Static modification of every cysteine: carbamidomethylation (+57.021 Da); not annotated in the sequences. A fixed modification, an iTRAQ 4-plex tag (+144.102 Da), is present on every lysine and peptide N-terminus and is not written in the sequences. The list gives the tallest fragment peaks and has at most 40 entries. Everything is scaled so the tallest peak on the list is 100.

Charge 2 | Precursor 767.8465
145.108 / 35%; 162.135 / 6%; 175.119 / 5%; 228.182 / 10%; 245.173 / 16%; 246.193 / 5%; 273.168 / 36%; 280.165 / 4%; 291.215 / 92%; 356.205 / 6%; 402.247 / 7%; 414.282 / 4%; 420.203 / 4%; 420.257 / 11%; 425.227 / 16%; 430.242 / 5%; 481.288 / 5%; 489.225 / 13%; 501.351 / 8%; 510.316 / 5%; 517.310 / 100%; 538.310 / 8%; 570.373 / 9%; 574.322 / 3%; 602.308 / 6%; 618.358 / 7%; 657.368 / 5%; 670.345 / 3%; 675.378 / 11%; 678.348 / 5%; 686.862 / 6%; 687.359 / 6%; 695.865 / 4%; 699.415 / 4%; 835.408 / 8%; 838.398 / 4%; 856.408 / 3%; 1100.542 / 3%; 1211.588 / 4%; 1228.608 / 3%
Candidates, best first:
#1 QM[Oxidation]S[Phospho]LCGTPEK	99%
Modifications: oxidation on M2 and phosphorylation on S3
Molecular formula: C54[13C]6H104N15[15N]2O23PS2
Calculated monoisotopic mass: 1533.6812 Da
Mass error: -1.8 ppm
Explained intensity: 72%
Source protein: Ubiquitin carboxyl-terminal hydrolase 24 (USP24, Q9UPU5)
Taxon: Homo sapiens
Residues the ladder does not order: S3-L4
Ions assigned: {"291.215": "y(1)", "420.257": "y(2)", "517.310": "y(3)", "618.358": "y(4)", "675.378": "y(5)", "835.408": "y(6)", "273.168": "b(1)", "420.203": "b(2)", "402.247": "y(2)-H2O", "657.368": "y(5)-H2O", "356.205": "b(2)-CH4SO", "489.225": "b(3)-H3PO4", "602.308": "b(4)-H3PO4", "245.173": "a(1)", "145.108": "cleaved tag"}

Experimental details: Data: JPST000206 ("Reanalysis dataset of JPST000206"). This one is from Homo sapiens. Conditions of this sample: strain: HCT116; material: cells; extract: IMAC phosphopeptide enrichment; itraq mix: metastatic clone (116, 117) and non-metastatic parent clone (114, 115). The peptides result from digestion with trypsin. Measured on LTQ Orbitrap Velos.